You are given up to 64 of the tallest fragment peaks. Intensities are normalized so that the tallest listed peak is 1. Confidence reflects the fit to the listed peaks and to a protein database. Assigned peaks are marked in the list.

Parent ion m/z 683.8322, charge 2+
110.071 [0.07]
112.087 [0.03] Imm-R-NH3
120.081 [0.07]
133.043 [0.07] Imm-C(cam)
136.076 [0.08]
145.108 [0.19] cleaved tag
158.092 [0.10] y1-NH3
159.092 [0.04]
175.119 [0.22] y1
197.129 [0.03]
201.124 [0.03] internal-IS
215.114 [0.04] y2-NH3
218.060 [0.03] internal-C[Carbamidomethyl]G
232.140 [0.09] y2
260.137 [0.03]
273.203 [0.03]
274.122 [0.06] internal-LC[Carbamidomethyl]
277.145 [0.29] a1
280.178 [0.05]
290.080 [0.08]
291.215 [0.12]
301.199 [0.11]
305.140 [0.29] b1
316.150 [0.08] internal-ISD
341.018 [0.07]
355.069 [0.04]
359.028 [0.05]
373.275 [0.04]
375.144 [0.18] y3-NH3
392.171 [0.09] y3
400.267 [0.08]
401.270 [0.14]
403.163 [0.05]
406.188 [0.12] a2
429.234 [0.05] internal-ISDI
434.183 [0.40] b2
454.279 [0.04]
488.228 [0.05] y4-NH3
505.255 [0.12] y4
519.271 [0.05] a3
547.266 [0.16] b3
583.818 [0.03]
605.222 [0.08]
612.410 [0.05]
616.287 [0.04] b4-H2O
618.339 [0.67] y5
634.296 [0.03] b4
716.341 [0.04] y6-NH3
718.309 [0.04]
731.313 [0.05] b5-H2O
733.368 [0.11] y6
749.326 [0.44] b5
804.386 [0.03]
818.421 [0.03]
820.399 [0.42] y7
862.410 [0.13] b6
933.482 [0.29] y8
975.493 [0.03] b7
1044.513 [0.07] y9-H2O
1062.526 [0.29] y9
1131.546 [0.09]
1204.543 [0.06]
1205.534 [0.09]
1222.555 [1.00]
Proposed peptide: [iTRAQ4plex]-C[Carbamidomethyl]EISDILC[Carbamidomethyl]GR
Reliability: almost certain
Competing matches: -
Formula: C52[13C]3H95N16[15N]O19S2
Precursor error: -0.3 ppm
From protein: Disintegrin and metalloproteinase domain-containing protein 24 (Adam24, Q9R160)
Protein's organism: Mus musculus
Measured neutral mass: 1365.650 Da
Order taken from the database: none

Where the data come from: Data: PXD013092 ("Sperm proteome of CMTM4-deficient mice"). The sample was sourced from Mus musculus. Sample details: material: sperm; itraq mix: Cmtm4 knockout and wild type. The digest was prepared with trypsin. Instrument: Q Exactive.